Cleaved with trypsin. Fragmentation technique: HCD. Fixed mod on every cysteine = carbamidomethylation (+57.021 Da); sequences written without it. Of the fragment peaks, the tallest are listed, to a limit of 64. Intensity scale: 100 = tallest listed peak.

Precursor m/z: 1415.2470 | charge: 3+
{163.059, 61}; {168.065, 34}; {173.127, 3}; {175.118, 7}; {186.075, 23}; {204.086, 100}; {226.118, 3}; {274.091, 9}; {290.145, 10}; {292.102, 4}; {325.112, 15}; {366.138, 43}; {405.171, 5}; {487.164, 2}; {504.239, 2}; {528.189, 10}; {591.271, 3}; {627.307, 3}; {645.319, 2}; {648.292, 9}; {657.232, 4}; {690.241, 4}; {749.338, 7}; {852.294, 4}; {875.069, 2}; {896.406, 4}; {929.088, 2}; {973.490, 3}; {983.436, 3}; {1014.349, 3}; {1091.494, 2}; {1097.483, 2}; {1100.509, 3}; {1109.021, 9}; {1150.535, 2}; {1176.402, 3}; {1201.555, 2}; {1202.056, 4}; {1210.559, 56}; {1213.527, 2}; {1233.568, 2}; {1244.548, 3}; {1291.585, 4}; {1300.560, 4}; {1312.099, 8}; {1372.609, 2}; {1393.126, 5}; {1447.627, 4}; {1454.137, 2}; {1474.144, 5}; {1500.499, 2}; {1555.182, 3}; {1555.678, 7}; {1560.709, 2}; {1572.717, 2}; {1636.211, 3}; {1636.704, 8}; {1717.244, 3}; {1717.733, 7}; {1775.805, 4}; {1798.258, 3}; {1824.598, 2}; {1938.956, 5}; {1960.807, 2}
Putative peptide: SLGSGGSVSQLFSNFTGSVDDR plus an N-glycan near 2027 Da; its composition is open
How sure: fairly confident, 90%
Measured neutral mass: 4242.719 Da
Interpreted peaks: 175.118 = y1 | 290.145 = y2 | 405.171 = y3 | 504.239 = y4 | 591.271 = y5 | 648.292 = y6 | 749.338 = y7 | 896.406 = y8 | 1097.483 = y10 | 1244.548 = y11 | 1572.717 = y14 | 645.319 = b8 | 973.490 = b11 | 627.307 = b8-H2O | 173.127 = a2 | 168.065 = oxonium HexNAc-2H2O | 186.075 = oxonium HexNAc-H2O | 204.086 = oxonium HexNAc | 366.138 = oxonium HexHexNAc | 528.189 = oxonium Hex2HexNAc | 875.069 = Y2 3+ | 929.088 = Y3 3+ | 1109.021 = Y0 2+ | 1210.559 = Y1 2+ | 1312.099 = Y2 2+ | 1393.126 = Y3 2+ | 1474.144 = Y4 2+ | 1555.182 = Y5 2+ | 1555.678 = Y5 2+ isotope